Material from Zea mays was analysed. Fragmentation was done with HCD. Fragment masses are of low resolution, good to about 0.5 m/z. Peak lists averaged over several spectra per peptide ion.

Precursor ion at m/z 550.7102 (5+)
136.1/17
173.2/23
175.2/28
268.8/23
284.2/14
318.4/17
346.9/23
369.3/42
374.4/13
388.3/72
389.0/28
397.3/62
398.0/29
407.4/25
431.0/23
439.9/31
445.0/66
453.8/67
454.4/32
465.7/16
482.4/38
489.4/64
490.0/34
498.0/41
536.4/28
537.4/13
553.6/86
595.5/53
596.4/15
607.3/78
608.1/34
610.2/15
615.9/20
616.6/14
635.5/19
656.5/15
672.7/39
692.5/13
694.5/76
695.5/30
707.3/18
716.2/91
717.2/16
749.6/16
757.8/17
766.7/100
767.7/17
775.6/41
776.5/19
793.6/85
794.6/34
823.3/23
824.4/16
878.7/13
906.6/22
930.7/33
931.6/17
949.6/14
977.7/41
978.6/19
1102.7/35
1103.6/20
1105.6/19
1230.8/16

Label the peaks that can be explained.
[(175.2, "y1+"), (268.8, "b4++"), (318.4, "b5++"), (346.9, "b6++"), (369.3, "y3+"), (397.3, "b7++ or y7++"), (407.4, "b3+"), (453.8, "b8++"), (482.4, "y4+"), (489.4, "b9++"), (536.4, "b4+"), (537.4, "b4+ isotope"), (553.6, "b10++"), (595.5, "y5+"), (596.4, "y5+ isotope"), (610.2, "b11++"), (635.5, "b5+"), (672.7, "y12++"), (692.5, "b6+"), (694.5, "y6+"), (695.5, "y6+ isotope"), (716.2, "y13++"), (766.7, "y14++"), (775.6, "y7-H2O+"), (793.6, "y7+"), (794.6, "y7+ isotope"), (823.3, "y15++"), (906.6, "b8+"), (930.7, "y8+"), (931.6, "y8+ isotope"), (949.6, "a9+"), (977.7, "b9+"), (978.6, "b9+ isotope"), (1102.7, "y10+"), (1103.6, "y10+ isotope"), (1105.6, "b10+"), (1230.8, "y11+")]

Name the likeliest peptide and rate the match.
1. RLHEVGTLAQITSIQGDHVVLLGHR	firm